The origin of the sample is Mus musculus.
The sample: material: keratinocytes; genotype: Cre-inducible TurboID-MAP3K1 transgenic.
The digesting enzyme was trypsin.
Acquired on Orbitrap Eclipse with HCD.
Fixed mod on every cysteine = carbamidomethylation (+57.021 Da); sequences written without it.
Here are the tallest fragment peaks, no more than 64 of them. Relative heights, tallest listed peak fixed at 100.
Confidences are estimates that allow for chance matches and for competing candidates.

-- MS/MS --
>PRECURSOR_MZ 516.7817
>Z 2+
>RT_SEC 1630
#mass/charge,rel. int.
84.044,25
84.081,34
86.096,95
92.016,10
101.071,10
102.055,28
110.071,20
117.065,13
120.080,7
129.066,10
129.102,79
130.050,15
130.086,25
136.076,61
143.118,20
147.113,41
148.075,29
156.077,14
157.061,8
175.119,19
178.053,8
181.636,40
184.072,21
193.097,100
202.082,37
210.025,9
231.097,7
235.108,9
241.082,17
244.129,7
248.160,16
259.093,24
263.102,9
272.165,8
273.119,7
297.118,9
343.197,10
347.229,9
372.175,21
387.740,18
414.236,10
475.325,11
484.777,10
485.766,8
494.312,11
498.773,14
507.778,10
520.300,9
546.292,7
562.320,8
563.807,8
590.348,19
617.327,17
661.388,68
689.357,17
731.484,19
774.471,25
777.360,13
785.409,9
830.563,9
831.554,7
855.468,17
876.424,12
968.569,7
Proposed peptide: [Formyl]-TELADKVTK
Confidence: 80%
Alternatives: T[Formyl]ELADKVTK, 5%
Protein's organism: Mus musculus
Neutral mass: 1031.549 Da
Fragment ions, assuming the first:
147.113 → y1
248.160 → y2
347.229 → y3
475.325 → y4
590.348 → y5
661.388 → y6
774.471 → y7
387.740 → y7^2
130.050 → b1
259.093 → b2
372.175 → b3
785.409 → b7
129.102 → y1-H2O
130.086 → y1-NH3
241.082 → b2-H2O
102.055 → a1
231.097 → a2
507.778 → p-H2O^2
343.197 → int(DKV)
414.236 → int(ADKV)
84.044 → immonium E-H2O
84.081 → immonium K-NH3
86.096 → immonium L/I